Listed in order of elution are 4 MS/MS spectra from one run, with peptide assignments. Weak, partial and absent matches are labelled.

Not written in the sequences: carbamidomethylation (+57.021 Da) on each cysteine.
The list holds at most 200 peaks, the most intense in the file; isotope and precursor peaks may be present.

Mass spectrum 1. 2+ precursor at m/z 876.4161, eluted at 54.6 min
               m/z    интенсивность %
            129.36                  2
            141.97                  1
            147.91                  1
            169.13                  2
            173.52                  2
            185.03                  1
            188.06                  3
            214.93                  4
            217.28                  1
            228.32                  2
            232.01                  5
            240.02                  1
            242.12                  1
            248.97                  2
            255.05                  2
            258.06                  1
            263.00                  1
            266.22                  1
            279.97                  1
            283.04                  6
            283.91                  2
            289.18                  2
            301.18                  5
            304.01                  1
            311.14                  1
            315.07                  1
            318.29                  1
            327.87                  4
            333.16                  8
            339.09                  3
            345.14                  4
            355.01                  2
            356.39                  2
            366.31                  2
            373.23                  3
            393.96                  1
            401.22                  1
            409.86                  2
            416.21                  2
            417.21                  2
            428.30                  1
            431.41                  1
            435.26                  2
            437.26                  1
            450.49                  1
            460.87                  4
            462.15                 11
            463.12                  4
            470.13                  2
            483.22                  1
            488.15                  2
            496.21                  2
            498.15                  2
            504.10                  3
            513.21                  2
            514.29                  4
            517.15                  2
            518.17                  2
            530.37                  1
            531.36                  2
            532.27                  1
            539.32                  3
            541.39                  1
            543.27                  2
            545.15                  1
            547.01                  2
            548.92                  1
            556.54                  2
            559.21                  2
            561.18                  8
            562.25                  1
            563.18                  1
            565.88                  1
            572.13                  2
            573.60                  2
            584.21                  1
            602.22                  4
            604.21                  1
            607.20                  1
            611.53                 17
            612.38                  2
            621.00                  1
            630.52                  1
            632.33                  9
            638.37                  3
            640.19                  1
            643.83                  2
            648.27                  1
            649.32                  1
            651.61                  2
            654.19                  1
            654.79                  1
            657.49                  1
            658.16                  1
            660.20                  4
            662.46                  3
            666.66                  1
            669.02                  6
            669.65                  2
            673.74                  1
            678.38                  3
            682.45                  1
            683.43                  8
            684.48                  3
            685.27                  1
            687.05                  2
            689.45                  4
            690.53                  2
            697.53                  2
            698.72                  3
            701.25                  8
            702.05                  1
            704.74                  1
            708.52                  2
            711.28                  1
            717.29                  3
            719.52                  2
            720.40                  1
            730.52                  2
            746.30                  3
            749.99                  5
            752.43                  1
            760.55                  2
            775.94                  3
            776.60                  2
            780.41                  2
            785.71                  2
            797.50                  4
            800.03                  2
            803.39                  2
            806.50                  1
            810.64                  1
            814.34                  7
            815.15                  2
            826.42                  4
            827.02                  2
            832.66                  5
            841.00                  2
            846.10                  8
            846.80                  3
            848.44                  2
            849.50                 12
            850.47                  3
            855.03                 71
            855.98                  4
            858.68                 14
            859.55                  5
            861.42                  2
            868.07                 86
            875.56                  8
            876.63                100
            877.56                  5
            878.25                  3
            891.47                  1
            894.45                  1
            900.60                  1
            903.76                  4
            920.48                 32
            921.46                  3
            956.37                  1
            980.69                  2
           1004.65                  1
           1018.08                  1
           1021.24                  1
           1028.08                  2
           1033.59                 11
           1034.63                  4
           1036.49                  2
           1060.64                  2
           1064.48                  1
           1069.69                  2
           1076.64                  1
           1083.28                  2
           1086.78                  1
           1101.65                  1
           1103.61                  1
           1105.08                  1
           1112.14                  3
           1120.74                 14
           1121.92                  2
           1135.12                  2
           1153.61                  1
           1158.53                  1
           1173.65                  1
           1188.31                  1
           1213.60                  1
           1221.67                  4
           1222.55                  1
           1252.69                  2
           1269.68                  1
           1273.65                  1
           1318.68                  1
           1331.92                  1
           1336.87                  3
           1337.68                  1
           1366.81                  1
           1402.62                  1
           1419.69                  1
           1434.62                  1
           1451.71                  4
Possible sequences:
  (carb)-GSLDDTSIACKVETGR | 80%
Peak labels: b(2) 188.06 | b(3) 301.18 | y(3) 333.16 | b(4) 416.21 | y(4) 462.15 | y(4) isotope 463.12 | b(5)-H2O 513.21 | b(5) 531.36 | y(5)-H2O 543.27 | y(5) 561.18 | y(5) isotope 562.25 | y(11)^2 611.53 | b(6) 632.33 | y(6) 689.45 | y(6) isotope 690.53 | b(7)-H2O 701.25 | b(8)-H2O 814.34 | b(8)-H2O isotope 815.15 | y(7) 849.50 | y(7) isotope 850.47 | y(8) 920.48 | y(8) isotope 921.46 | y(9) 1033.59 | y(9) isotope 1034.63 | y(10) 1120.74 | y(10) isotope 1121.92 | y(11) 1221.67 | y(11) isotope 1222.55 | y(13) 1451.71

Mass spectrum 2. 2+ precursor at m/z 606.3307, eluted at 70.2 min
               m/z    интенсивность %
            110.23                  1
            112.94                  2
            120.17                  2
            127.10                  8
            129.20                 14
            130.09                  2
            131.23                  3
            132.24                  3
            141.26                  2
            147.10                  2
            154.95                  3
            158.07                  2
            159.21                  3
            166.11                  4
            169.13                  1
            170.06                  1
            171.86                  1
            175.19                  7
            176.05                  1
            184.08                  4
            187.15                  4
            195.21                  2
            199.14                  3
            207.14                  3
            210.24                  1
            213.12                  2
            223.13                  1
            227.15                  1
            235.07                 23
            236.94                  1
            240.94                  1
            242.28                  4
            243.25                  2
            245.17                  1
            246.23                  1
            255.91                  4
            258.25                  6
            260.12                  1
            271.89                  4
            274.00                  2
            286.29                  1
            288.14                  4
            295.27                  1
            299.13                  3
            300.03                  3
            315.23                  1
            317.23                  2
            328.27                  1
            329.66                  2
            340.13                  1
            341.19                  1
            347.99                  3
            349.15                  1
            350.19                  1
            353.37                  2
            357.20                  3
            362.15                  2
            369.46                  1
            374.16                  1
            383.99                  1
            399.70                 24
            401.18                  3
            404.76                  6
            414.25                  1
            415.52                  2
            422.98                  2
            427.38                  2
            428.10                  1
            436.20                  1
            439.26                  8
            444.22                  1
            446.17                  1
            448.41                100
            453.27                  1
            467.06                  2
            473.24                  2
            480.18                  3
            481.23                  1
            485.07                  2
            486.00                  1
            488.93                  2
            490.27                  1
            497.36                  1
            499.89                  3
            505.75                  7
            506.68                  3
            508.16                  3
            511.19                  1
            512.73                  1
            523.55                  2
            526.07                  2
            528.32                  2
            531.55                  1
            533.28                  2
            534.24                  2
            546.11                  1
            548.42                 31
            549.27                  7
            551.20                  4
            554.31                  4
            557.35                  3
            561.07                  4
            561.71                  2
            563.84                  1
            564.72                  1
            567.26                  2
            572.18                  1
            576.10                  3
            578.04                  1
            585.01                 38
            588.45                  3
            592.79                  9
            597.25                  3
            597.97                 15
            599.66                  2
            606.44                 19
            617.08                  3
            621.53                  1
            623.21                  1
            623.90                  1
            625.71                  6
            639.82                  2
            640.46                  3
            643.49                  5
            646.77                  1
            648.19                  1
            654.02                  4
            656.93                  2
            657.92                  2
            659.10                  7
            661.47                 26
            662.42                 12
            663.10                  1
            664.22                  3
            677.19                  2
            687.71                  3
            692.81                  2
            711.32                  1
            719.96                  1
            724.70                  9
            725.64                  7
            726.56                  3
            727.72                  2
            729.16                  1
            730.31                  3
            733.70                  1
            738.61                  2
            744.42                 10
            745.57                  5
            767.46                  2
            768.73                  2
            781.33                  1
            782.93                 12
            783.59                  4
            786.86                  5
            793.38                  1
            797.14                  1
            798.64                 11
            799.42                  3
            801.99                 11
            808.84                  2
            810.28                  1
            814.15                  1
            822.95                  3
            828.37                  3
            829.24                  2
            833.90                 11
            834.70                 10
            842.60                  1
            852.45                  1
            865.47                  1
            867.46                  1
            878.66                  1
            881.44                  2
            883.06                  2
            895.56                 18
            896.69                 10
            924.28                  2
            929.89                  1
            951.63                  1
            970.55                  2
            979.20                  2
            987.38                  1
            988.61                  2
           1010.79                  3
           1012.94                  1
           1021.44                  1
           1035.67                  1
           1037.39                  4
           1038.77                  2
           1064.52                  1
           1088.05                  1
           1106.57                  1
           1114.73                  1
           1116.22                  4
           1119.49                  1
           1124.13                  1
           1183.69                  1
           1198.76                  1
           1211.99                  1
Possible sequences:
  (carb)-GTDPHIFLIR | 80%
Peak labels: y(1) 175.19 | b(2)-H2O 184.08 | b(3)-H2O 299.13 | b(3) 317.23 | y(6)^2 399.70 | y(7)^2 448.41 | y(4) 548.42 | y(4) isotope 549.27 | b(5) 551.20 | y(5)-H2O 643.49 | y(5) 661.47 | y(5) isotope 662.42 | y(6) 798.64 | y(7) 895.56 | y(7) isotope 896.69

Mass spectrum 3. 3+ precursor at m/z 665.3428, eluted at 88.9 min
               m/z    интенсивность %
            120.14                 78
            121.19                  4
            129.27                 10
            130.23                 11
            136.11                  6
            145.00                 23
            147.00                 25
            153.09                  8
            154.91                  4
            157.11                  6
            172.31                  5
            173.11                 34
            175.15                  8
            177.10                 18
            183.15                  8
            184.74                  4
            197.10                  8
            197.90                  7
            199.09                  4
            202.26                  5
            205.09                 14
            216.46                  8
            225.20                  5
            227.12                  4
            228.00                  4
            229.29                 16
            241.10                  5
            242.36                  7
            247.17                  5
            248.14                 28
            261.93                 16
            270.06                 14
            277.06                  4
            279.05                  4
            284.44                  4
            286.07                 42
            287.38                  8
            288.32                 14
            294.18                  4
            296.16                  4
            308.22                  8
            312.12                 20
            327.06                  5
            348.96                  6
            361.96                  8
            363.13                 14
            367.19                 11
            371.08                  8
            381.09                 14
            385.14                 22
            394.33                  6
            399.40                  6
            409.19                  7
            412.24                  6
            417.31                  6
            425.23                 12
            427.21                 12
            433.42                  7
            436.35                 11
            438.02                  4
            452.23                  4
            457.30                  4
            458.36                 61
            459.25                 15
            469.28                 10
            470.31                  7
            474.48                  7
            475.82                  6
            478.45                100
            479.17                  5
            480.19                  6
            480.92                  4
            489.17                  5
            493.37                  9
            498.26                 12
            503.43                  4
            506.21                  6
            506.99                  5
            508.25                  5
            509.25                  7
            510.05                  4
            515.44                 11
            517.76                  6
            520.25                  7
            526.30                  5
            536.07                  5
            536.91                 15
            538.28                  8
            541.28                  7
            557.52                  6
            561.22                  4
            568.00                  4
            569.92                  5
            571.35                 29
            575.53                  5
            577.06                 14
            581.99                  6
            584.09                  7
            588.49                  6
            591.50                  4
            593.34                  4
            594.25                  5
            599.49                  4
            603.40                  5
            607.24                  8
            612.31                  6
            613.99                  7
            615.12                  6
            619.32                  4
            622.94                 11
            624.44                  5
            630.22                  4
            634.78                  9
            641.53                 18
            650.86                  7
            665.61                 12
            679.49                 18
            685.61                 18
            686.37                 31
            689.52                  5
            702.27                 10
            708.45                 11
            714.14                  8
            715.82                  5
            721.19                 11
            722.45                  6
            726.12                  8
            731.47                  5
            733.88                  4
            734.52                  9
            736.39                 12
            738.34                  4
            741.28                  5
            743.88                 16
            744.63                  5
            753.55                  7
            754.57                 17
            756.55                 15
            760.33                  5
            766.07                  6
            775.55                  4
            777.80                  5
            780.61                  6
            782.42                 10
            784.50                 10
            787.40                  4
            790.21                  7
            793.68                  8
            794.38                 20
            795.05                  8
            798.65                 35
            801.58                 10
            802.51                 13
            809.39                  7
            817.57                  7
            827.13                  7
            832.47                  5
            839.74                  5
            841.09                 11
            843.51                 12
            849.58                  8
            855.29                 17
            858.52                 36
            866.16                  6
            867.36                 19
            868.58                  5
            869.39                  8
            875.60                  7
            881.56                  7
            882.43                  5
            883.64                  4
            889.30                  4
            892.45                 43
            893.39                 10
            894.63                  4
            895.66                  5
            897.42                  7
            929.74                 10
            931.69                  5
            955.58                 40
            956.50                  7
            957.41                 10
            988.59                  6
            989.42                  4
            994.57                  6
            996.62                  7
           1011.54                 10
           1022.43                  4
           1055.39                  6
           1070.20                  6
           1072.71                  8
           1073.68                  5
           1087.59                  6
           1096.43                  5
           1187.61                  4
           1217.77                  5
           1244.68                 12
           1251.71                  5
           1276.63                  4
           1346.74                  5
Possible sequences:
  (carb)-ELLSKYDFPGDDIPITK | 90%
Calculated mass: 1993.0044 Da | Bond coverage: 12 of 16
Peak labels: imm. F 120.14 | imm. Y 136.11 | a(1) 145.00 | y(1) 147.00 | b(1) 173.11 | y(2) 248.14 | b(2) 286.07 | y(4) 458.36 | y(4) isotope 459.25 | y(9)^2 478.45 | y(5) 571.35 | y(6) 686.37 | y(7)-NH3 784.50 | y(14)^2 798.65 | y(7) 801.58 | y(15)^2 855.29 | y(8) 858.52 | b(7) 892.45 | b(7) isotope 893.39 | y(9) 955.58 | y(9) isotope 956.50

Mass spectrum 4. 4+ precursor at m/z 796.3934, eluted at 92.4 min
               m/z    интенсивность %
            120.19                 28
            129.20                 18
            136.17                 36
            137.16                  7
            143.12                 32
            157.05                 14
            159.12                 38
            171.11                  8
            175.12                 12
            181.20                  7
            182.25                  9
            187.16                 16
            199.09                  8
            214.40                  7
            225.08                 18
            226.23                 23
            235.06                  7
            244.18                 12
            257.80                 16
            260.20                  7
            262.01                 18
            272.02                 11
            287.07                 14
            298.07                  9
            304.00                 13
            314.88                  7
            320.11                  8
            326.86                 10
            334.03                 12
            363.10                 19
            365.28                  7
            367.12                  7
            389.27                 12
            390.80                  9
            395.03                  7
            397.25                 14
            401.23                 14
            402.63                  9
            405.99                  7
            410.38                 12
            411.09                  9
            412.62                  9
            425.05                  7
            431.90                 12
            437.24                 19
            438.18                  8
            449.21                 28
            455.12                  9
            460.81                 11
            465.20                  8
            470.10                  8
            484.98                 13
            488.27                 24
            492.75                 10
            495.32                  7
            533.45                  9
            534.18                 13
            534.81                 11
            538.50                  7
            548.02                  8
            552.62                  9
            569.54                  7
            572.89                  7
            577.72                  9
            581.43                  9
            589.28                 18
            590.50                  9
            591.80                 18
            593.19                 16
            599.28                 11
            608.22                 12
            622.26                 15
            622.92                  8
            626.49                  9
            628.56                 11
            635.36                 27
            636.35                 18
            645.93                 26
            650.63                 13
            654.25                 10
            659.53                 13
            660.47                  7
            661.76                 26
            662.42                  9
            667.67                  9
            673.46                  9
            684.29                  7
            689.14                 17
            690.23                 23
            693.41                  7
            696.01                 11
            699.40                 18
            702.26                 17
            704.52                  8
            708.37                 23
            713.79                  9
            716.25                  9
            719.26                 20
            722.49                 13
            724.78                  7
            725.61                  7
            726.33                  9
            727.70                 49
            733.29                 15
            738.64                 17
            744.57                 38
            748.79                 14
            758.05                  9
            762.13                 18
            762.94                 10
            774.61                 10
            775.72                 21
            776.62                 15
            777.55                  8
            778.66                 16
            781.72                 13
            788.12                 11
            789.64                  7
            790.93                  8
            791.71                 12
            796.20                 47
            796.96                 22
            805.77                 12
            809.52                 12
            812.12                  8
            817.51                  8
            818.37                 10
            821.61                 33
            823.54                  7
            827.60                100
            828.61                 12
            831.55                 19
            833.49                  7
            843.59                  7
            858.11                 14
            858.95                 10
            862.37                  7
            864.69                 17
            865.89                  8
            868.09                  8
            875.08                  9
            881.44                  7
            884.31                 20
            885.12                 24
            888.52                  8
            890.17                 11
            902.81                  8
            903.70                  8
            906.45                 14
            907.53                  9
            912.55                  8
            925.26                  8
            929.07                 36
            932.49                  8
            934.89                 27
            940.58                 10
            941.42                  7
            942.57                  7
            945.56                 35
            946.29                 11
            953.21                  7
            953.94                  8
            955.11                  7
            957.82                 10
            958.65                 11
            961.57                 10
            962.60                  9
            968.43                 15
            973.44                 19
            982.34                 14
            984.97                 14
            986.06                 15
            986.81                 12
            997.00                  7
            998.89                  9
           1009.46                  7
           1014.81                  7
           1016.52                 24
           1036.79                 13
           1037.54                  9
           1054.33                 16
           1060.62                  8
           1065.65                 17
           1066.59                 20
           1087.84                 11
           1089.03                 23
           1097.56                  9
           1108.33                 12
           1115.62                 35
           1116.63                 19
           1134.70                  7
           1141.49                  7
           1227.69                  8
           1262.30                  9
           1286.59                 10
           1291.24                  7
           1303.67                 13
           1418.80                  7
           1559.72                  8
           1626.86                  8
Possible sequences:
  GAAHLKDQLMPQYAELIYN(deam)GFWFSPER | 50%
  GAAHLKDQLMPQYAELIYNGFWFSPER at M+1 | 25%
  GAAHLKDQ(deam)LMPQYAELIYNGFWFSPER | 10%
  GAAHLKDQLMPQ(deam)YAELIYNGFWFSPER | 10%
Peak labels (top candidate): imm. F 120.19 | b(2) 129.20 | imm. Y 136.17 | imm. W 159.12 | y(1) 175.12 | b(3)-H2O 182.25 | y(3) 401.23 | y(4) 488.27 | y(5) 635.36 | b(7) 693.41 | b(13)^2 727.70 | y(6) or b(8) 821.61 | b(15)^2 827.60 | b(16)^2 884.31 | b(17)^2 940.58 | y(7) 968.43 | b(10) 1065.65 | b(20)^2 1108.33 | y(10) 1303.67

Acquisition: Derived from Methylorubrum extorquens PA1. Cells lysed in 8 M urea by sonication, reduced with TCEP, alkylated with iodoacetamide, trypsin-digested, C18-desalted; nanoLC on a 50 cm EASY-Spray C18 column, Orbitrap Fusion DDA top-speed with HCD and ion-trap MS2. The sample: strain: PA1; material: bacterial cells. Digestion enzyme: trypsin. Tandem mass spectra were obtained on Orbitrap Fusion by means of HCD fragmentation. Fragments were measured at unit resolution, so match them within 0.5 m/z.